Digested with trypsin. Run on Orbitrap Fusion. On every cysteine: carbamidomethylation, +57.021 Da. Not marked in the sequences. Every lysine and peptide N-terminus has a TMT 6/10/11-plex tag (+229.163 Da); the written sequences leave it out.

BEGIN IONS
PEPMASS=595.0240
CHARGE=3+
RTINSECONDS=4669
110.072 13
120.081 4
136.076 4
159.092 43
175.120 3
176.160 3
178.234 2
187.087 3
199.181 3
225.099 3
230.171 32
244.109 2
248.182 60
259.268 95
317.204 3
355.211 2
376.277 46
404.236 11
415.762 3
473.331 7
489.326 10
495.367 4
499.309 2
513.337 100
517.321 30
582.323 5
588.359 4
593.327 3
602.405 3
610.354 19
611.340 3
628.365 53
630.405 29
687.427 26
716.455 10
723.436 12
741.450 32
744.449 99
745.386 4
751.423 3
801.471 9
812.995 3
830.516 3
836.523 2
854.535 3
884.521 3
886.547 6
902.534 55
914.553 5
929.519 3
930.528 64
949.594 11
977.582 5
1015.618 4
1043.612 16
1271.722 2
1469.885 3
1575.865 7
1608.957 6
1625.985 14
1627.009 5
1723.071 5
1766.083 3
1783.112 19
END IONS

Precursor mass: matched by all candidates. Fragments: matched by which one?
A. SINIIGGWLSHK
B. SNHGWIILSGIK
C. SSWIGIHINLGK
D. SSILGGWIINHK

Answer: D
Number of matched b and y ions: 3 for A, 2 for B, 3 for C and 10 for D.

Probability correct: 99%
Marked peaks: y1 376.277 | y2 513.337 | b1 317.204 | b2 404.236 | b3 517.321 | b4 630.405 | b5 687.427 | b6 744.449 | b7 930.528 | b8 1043.612 | y3-NH3 610.354 | y4-NH3 723.436 | y5-NH3 836.523 | b3-H2O 499.309 | a3 489.326 | a6 716.455 | a7 902.534 | a8 1015.618 | internal GW 244.109 | H immonium 110.072 | W immonium 159.092 | whole tag 230.171